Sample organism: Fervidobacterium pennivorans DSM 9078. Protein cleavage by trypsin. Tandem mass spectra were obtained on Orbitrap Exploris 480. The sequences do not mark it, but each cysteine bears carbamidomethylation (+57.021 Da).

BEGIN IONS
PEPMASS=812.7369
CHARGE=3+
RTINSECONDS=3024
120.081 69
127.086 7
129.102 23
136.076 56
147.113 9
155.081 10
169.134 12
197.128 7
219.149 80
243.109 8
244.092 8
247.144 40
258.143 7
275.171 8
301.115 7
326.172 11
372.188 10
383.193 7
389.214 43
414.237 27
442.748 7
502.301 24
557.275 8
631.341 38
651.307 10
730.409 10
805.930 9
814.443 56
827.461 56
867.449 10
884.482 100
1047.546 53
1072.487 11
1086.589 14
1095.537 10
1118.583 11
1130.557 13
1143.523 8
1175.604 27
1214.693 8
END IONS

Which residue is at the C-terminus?
Lysine (K).

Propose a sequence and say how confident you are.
{"VFTGNKGPNTGGMGAYGPVEINQK": "99%"}

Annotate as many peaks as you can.
147.113 -> y1, 275.171 -> y2, 389.214 -> y3, 502.301 -> y4, 631.341 -> y5, 730.409 -> y6, 827.461 -> y7, 414.237 -> y7++, 884.482 -> y8, 442.748 -> y8++, 1047.546 -> y9, 1118.583 -> y10, 1175.604 -> y11, 1095.537 -> y22++, 247.144 -> b2, 1130.557 -> b12, 129.102 -> y1-H2O, 258.143 -> y2-NH3, 372.188 -> y3-NH3, 867.449 -> y8-NH3, 557.275 -> b12-NH3++, 219.149 -> a2, 127.086 -> GP-CO internal, 155.081 -> GP internal, 169.134 -> PV-CO internal, 197.128 -> PV internal, 243.109 -> NQ internal, 326.172 -> PVE internal, 383.193 -> GPVE internal, 120.081 -> imm(F), 136.076 -> imm(Y)

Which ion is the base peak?
Assignment for m/z 884.482: y8, i.e. the last 8 residues (GPVEINQK), charge 1+.